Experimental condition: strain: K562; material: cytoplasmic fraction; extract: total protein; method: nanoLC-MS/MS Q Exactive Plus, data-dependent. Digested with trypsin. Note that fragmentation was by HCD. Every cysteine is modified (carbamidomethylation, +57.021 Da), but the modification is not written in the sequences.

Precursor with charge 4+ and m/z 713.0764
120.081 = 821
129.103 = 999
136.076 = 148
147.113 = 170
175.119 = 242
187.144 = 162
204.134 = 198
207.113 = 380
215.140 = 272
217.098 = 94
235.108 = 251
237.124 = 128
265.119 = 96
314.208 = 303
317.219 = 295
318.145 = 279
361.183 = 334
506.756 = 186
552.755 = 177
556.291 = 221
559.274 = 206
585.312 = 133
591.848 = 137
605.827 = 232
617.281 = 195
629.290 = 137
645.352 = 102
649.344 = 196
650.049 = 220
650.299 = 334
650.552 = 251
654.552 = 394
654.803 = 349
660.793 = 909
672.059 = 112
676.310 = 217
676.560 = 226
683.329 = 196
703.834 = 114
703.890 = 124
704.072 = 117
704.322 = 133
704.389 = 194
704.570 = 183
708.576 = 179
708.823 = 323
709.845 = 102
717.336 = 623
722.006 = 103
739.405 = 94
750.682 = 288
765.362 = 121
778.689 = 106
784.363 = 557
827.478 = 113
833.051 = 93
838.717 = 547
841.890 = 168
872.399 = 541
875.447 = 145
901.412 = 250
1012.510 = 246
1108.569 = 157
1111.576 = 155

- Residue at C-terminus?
  Arginine, symbol R.

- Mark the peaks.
  y1 +R 175.119, y3 +GE 361.183, y11(2+) 552.755, y12(2+) +E 617.281, y13(2+) +S 660.793, y14(2+) +L 717.336, y16(3+) +NK 559.274, y19(3+) +KDE 683.329, y21(3+) +SD 750.682, y22(3+) +T 784.363, y23(3+) +Y 838.717, y23(4+) 629.290, y24(3+) +T 872.399, y24(4+) 654.552, y25(3+) +S 901.412, y25(4+) 676.310, b2 +FS 235.108, b12(2+) 708.823, b13(2+) +L 765.362, b2-H2O 217.098, b3-H2O 318.145, a2 207.113, prec-H2O(4+) 708.576, int TY-CO 237.124, int TY 265.119, immonium F 120.081, immonium Y 136.076, y24(4+) iso1 654.803, y25(4+) iso1 676.560

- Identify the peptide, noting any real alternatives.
  1. FSTYTSDKDENKLSEASGGRAEN(deam)GER (0.99)